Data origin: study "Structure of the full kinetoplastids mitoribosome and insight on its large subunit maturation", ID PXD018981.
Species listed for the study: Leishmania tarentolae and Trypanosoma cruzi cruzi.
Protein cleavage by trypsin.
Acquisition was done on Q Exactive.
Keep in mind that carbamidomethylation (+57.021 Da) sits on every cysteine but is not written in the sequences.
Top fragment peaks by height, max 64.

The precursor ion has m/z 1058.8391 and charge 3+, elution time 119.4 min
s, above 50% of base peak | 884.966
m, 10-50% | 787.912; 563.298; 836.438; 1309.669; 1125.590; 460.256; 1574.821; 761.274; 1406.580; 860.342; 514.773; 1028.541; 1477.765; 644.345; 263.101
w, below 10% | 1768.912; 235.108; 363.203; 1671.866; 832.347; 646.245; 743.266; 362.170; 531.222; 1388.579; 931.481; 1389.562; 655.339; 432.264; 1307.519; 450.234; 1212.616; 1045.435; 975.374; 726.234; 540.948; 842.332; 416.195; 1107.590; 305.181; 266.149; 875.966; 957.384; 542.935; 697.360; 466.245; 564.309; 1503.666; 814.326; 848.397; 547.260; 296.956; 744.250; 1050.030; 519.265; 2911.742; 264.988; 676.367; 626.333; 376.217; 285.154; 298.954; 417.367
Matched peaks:
  884.966 y20++
  787.912 y18++
  563.298 y13++
  836.438 y19++
  1309.669 y15+
  1125.590 y13+
  460.256 int. PPPPA
  1574.821 y18+
  1406.580 b13+
  514.773 y12++
  1028.541 y12+
  1477.765 y17+
  263.101 b2+
  1768.912 y20+
  235.108 a2+
  363.203 int. PPPA
  1671.866 y19+
  646.245 int. PGFNDD
  362.170 b3+
  531.222 int. PGFND
  1388.579 b13-H2O+
  931.481 y11+
  1389.562 b13-NH3+
  655.339 y15++
  1307.519 b12+
  450.234 int. PPAPS
  1212.616 y14+
  416.195 int. PGFN
  1107.590 y13-H2O+
  305.181 y3+
  266.149 int. PPA
  875.966 y20-H2O++
  466.245 y11++
  848.397 b8+
  547.260 b5+
  676.367 y8+
  376.217 y4+
  285.154 int. VGQ
Hits: {"DFVGQPGFNDDDVPPPPAPSPPPSAASAAASAK": "99%"}
Molecular formula: C141H208N36O48; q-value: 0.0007; Measured neutral mass: 3173.495 Da; Cleavage: one end was not made by the enzyme; Order not fixed by the main ion series: D1-F2, G4-Q5, P6-F8, N9-D12, P17-A18, P23-A25, A26-A29, S31-K33